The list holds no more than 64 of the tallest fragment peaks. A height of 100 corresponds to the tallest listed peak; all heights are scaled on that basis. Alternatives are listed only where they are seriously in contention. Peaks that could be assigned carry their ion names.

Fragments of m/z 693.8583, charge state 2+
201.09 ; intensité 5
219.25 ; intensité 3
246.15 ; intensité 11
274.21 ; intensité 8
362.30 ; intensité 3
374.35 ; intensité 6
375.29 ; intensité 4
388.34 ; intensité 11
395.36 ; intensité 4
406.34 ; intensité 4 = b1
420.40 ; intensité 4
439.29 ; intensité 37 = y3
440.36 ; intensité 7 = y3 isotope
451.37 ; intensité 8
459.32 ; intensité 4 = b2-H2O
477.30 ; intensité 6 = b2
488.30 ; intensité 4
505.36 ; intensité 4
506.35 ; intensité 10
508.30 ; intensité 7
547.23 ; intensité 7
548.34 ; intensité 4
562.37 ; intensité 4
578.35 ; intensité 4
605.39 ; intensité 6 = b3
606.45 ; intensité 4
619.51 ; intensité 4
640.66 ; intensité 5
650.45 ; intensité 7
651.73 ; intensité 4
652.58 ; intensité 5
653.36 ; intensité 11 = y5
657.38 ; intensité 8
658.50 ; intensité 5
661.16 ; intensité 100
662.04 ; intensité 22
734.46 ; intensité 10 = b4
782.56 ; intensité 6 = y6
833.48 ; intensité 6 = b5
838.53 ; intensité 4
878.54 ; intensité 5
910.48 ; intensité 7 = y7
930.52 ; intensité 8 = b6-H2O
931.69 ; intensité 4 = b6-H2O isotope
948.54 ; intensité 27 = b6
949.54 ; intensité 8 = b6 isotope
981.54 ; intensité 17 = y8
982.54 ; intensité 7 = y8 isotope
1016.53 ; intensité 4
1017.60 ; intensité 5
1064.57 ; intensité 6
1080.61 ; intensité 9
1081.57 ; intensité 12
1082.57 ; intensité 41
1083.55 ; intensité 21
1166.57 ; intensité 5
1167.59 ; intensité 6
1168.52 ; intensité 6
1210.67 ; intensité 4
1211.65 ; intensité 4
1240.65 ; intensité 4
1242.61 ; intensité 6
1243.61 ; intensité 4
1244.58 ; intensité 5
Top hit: (itraq8)-TAQEVDTYR - high, 99%
Molecular formula: C52[13C]7H95N16[15N]O21
Theoretical neutral mass: 1385.7094 Da
Precursor mass error: -5.3 ppm
Bond coverage: 6 of 8
Source protein: Probable ATP-dependent RNA helicase DDX5 (Ddx5, A0A8I6G4Y3)
Location: 71-79
Order not fixed by the main ion series: T7-R9

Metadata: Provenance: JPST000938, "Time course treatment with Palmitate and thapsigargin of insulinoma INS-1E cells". The sample analysed here came from Rattus rattus. Sample conditions: material: INS-1E insulinoma cells; strain: INS-1E. Enzyme: trypsin. Which instrument and fragmentation? LTQ Orbitrap Velos and CID. Fragment m/z values are accurate only to about 0.5.